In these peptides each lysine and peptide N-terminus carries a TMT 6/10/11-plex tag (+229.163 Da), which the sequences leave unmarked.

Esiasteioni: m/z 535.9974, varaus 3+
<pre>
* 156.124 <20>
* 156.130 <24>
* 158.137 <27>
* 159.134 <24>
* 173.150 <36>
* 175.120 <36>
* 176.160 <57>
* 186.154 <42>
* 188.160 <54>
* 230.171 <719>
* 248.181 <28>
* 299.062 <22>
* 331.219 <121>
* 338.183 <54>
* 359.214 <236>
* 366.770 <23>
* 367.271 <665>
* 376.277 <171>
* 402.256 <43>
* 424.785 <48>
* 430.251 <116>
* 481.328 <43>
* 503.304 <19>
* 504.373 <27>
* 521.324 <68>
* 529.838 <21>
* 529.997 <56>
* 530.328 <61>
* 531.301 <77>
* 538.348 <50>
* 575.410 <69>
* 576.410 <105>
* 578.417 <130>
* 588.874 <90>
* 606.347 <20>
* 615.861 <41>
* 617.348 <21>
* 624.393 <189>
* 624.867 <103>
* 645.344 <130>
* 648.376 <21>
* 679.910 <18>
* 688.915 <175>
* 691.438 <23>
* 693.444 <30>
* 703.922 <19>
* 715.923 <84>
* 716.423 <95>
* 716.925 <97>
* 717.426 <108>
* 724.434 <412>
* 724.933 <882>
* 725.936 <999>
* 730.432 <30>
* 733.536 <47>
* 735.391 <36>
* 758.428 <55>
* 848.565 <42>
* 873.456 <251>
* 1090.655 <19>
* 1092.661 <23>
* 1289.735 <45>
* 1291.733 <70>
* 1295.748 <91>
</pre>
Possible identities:
#1 EATNIDKK - 99%
PTMs: only the fixed ones; Molecular formula: C62[13C]12H127N14[15N]3O21; Calculated monoisotopic mass: 1604.9706 Da; Matched intensity: 44%; Bond coverage: 7 of 7; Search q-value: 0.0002; Observed mass: 1604.970 Da
Ion assignments:
cleaved tag	230.17
a1	331.22
b1	359.21
y2 2+	367.27
y1	376.28
a2	402.26
y3 2+	424.79
b2	430.25
y4 2+	481.33
a3	503.30
y5-NH3 2+	529.84
p-H2O 3+	530.00
p-NH3 3+	530.33
b3	531.30
y5 2+	538.35
y6 2+	588.87
b7 2+	615.86
a4	617.35
y7 2+	624.39
b4	645.34
a5	730.43
y2	733.54
b5	758.43
y3	848.57
b6	873.46

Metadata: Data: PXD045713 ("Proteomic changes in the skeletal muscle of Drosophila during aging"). Sample origin: Drosophila melanogaster. Sample conditions: run type: fraction series; strain: w1118; material: thorax (skeletal muscle), male; mixed conditions: age 1 week and 8 weeks; fraction: 14. Proteins were subjected to digestion with trypsin. Spectra were recorded on Orbitrap Fusion using HCD fragmentation.